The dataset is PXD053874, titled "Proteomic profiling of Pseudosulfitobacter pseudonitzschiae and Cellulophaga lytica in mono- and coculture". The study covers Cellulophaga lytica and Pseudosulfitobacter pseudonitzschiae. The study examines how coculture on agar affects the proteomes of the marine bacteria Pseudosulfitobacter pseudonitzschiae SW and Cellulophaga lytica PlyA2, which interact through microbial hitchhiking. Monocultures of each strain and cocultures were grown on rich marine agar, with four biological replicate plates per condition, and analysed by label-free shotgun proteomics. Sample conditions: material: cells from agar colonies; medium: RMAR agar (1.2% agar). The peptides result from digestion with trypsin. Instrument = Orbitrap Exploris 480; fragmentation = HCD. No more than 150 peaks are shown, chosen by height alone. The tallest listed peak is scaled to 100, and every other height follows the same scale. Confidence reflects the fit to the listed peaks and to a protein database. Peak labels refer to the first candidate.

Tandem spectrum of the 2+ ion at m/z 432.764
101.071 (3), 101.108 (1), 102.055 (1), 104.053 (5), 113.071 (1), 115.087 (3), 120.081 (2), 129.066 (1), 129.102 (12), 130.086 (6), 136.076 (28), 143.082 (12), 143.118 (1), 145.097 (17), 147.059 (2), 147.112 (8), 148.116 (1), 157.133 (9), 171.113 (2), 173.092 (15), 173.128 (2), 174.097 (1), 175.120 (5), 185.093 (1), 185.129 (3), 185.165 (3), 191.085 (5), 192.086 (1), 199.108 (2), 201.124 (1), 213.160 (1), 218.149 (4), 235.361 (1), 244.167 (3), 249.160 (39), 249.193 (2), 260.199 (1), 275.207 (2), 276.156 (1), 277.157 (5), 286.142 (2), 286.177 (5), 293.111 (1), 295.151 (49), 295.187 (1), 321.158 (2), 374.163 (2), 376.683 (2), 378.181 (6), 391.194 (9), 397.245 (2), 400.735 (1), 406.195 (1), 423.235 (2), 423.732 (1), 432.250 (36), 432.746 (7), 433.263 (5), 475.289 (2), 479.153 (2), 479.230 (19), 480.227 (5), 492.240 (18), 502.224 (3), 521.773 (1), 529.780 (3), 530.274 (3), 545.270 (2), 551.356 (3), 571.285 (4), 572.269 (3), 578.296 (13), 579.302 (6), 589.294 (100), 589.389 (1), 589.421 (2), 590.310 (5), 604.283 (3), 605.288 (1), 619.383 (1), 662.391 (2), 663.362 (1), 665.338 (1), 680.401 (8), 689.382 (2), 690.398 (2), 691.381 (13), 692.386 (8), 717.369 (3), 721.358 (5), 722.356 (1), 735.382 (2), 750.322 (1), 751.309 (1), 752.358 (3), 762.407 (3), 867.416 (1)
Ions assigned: 147.112 y(1) +K; 275.207 y(2) +K; 551.356 y(4) +YI; 680.401 y(5) +E; 397.245 y(6)(2+) +I; 185.129 b(2) +AI; 129.102 y(1)-H2O; 130.086 y(1)-NH3; 662.391 y(5)-H2O; 663.362 y(5)-NH3; 157.133 a(2); 286.177 a(3); 101.108 imm K; 102.055 imm E; 136.076 imm Y; 148.116 y(1) 13C
Proposed peptides:
1. AIEYIKK (80%)
2. ALEYIKK (10%)
These differ only by I and L, which have the same mass.
Neutral mass: 863.513 Da